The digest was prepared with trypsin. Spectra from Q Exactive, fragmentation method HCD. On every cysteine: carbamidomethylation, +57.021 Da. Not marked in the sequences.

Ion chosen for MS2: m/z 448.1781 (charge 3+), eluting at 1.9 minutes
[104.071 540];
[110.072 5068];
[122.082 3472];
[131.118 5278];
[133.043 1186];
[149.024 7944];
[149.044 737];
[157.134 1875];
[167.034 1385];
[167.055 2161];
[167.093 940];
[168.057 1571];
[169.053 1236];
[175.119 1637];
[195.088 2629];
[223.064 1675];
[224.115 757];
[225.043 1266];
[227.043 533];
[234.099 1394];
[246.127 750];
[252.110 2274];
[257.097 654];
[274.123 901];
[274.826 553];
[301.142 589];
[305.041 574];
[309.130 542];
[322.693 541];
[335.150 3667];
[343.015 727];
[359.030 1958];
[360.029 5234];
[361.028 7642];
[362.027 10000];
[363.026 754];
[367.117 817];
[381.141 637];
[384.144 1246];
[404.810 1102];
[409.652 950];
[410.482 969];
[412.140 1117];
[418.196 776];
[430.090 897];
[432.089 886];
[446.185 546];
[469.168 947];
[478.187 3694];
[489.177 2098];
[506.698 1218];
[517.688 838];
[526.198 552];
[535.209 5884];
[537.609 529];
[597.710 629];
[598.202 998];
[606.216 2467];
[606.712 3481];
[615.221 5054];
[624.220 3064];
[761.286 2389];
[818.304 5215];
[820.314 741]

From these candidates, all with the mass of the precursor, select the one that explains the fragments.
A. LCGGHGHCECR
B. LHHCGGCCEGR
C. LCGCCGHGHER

Result: A, LCGGHGHCECR. b and y ions matched: 12 for A, 2 for B and 5 for C.

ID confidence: confident
Annotated peaks: y9 2+ (535.209), y6 (818.304), immonium H (110.072), y10 2+ (615.221), y7 2+ (478.187), y2 (335.150), y10-NH3 2+ (606.712), y4 (624.220), y4-H2O (606.216), y5 (761.286), internal GGH (252.110), y1 (175.119), y8 2+ (506.698), immonium C(cam) (133.043), internal CGGH (412.140), y10 3+ (410.482), y6 2+ (409.652), b2 (274.123), a2 (246.127), y5 2+ (381.141), y9-H2O 2+ (526.198), y3-H2O (446.185), internal GGHG (309.130)